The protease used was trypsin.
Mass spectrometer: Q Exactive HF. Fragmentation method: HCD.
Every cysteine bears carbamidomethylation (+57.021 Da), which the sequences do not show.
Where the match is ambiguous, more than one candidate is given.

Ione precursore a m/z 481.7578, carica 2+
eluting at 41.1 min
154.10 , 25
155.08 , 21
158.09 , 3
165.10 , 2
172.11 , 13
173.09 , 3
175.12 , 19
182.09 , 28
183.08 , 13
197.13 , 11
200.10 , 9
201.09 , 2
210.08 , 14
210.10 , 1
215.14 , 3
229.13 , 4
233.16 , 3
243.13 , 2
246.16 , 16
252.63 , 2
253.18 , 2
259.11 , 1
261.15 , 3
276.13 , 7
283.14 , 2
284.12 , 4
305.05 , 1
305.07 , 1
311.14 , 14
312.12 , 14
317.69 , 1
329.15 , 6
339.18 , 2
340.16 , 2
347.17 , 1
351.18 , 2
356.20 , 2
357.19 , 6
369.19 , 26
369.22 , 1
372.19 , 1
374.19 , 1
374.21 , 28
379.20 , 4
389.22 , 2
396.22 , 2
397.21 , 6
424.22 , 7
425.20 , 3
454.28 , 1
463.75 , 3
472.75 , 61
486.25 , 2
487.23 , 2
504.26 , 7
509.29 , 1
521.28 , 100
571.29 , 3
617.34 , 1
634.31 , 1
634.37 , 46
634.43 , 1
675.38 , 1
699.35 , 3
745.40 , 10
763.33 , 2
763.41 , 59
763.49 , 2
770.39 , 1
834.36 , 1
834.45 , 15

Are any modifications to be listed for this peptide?
No, there is none to report.

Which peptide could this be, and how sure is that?
QAEIFQAR
Conf.: secure, 99%

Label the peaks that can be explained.
521.28: y_4; 472.75: p-H2O++; 763.41: y_6; 634.37: y_5; 182.09: b_2-H2O; 374.21: y_3; 175.12: y_1; 246.16: y_2; 834.45: y_7; 312.12: b_3-NH3; 311.14: b_3-H2O; 183.08: b_2-NH3; 172.11: a_2; 745.40: y_6-H2O; 200.10: b_2; 504.26: y_4-NH3; 424.22: b_4-H2O; 276.13: internal FQ; 329.15: b_3; 357.19: y_3-NH3; 229.13: y_2-NH3; 158.09: y_1-NH3; 173.09: internal AE-CO; 215.14: internal EI-CO; 425.20: b_4-NH3; 699.35: b_6-H2O; 571.29: b_5-H2O; 261.15: y_4++; 356.20: y_3-H2O; 243.13: internal EI; 252.63: y_4-NH3++; 389.22: internal IFQ; 201.09: internal AE; 770.39: b_7-H2O; 617.34: y_5-NH3; 317.69: y_5++; 347.17: internal FQA

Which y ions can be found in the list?
y1, y2, y3, y4, y5, y6 and y7.

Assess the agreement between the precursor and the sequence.
Theoretical m/z = 481.7563, thus error = +3.0 ppm.

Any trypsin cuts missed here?
None present.

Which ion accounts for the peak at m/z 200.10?
The annotation at m/z 200.10 is b_2, which stands for the first 2 residues (QA), charge 1+.